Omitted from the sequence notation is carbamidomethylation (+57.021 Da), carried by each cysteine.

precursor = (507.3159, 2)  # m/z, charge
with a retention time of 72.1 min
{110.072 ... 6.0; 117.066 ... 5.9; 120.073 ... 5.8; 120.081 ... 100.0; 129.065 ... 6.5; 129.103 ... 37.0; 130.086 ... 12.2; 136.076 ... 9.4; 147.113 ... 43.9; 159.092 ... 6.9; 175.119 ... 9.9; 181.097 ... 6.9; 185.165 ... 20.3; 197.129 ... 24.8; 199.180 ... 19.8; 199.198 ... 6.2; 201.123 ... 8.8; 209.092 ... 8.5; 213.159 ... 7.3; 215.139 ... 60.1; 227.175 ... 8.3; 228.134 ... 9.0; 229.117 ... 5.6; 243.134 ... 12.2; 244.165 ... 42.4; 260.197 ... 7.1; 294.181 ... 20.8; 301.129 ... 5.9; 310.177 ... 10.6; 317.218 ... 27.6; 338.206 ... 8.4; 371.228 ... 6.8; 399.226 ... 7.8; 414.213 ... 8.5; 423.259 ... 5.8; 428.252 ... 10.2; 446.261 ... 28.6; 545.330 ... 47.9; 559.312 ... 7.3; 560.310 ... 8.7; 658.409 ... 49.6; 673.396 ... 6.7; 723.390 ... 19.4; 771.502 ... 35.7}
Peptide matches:
#1 EIILVEGLK - confident, 99%
PTMs: none
Formula: C47H84N10O14
Precursor mass error: +0.4 ppm
Intensity explained: 57%
Bond coverage: 7 of 8
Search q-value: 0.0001
From protein: Uncharacterized protein (A0A3Q7ES58)
Protein positions: 282-290
Species: Solanum lycopersicum
Order taken from the database: E1-I2
Ion assignments:
215.139 a2
658.409 y6
545.330 y5
147.113 y1
129.103 y1-H2O
771.502 y7
446.261 y4
317.218 y3
185.165 internal LV-CO
199.180 internal II-CO
130.086 y1-NH3
243.134 b2
428.252 y4-H2O
201.123 internal VE-CO
338.206 b3-H2O
227.175 internal II
399.226 internal LVEG
213.159 internal LV
260.197 y2
229.117 internal VE

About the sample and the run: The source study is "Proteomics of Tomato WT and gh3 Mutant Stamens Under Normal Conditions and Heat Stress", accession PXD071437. Sample organism: Solanum lycopersicum. Sample details: strain: Micro-Tom; material: stamens from 10 mm floral buds. Protease: trypsin. For these measurements the instrument was Q Exactive.